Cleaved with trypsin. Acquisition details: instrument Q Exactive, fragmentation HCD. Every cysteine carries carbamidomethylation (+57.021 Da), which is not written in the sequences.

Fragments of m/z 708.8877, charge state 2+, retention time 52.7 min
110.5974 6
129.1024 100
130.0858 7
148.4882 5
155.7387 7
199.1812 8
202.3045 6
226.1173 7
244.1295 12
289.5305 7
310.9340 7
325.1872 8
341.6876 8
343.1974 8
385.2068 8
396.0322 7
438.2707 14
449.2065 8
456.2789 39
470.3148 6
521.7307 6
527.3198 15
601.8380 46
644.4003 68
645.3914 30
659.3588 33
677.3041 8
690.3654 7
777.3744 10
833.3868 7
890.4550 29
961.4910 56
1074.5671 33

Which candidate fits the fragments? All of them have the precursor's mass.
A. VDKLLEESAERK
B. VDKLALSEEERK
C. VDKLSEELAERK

B, namely VDKLALSEEERK. Compare the matched b and y ions: 6 for A, 9 for B and 6 for C.

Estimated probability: 99%
Peaks accounted for: 129.1024 [y1-H2O]; 130.0858 [y1-NH3]; 244.1295 [int DK]; 325.1872 [b3-H2O]; 343.1974 [b3]; 438.2707 [b4-H2O]; 456.2789 [b4]; 527.3198 [b5]; 601.8380 [y10(2+)]; 659.3588 [y11(2+)]; 777.3744 [y6]; 890.4550 [y7]; 961.4910 [y8]; 1074.5671 [y9]